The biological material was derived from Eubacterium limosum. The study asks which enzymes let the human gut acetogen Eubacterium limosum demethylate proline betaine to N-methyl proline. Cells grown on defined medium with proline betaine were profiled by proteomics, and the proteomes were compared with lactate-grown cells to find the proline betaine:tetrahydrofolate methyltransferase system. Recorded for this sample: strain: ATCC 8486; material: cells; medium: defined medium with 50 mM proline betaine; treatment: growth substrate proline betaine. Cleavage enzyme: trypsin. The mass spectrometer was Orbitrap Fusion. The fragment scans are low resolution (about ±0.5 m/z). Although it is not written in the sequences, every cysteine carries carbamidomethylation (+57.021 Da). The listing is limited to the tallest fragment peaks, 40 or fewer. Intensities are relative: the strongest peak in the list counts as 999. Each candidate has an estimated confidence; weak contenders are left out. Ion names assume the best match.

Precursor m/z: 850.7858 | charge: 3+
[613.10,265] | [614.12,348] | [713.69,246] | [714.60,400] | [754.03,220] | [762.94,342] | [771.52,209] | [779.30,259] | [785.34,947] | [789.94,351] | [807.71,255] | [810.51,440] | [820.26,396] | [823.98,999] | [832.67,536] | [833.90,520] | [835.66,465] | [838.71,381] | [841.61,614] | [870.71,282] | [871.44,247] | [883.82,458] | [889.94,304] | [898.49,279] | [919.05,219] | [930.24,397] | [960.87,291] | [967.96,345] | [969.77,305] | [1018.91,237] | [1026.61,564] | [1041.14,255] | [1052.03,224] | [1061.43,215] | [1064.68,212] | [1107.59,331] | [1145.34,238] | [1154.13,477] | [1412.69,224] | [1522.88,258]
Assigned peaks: [(713.69, "y6"), (810.51, "y7"), (1026.61, "y9"), (883.82, "y16++"), (919.05, "y17++"), (969.77, "y18++"), (613.10, "b5"), (714.60, "b6"), (785.34, "b7"), (762.94, "b14++"), (820.26, "b15++"), (1061.43, "b20++"), (1154.13, "b21++"), (754.03, "b14-H2O++"), (1052.03, "b20-H2O++"), (1145.34, "b21-H2O++")]
ID: GQQWLTAPDGLMLLDTPGILWPK
Certainty: high, 90%
Close rivals: none found
Mass error: +0.1 ppm; Intensity explained: 41%; Bonds covered: 9 of 22